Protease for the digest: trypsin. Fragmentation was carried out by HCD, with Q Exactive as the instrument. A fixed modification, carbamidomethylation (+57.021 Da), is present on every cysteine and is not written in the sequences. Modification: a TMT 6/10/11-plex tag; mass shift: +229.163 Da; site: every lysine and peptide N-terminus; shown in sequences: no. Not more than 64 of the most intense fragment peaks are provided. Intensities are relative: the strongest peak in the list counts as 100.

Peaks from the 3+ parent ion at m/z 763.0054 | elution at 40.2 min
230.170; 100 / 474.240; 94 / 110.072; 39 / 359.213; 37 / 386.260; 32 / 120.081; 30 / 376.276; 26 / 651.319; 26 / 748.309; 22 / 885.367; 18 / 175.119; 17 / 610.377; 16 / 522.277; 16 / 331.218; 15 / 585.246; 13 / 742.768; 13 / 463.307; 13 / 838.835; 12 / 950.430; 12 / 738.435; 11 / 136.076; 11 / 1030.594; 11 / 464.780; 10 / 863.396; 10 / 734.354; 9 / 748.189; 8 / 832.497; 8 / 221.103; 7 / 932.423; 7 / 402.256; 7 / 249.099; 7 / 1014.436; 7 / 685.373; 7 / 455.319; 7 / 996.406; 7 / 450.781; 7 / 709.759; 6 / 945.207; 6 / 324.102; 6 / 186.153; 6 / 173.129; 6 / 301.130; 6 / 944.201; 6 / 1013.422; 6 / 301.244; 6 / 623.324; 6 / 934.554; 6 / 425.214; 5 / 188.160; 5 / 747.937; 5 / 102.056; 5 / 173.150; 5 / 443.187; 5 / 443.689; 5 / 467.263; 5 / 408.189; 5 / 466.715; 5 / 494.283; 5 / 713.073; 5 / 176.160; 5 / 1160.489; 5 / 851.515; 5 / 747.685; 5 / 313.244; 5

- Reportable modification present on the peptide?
  Reportable modification: yes; oxidation on M4.

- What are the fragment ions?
  175.119: y1+; 425.214: y3+; 585.246: y4+; 748.309: y5+; 885.367: y6+; 443.187: y6++; 1013.422: y7+; 1160.489: y8+; 359.213: b1+; 522.277: b2+; 651.319: b3+; 1014.436: b6+; 408.189: y3-NH3+; 734.354: b4-CH4SO+; 863.396: b5-CH4SO+; 950.430: b6-CH4SO+; 331.218: a1+; 494.283: a2+; 623.324: a3+; 102.056: Imm-E; 110.072: Imm-H; 120.081: Imm-F; 136.076: Imm-Y; 230.170: whole tag; 443.689: y6++ isotope

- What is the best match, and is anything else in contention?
  - EYEM[Oxidation]ESLFQHYCYSR | 99%

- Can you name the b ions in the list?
  b1, b2, b3 and b6.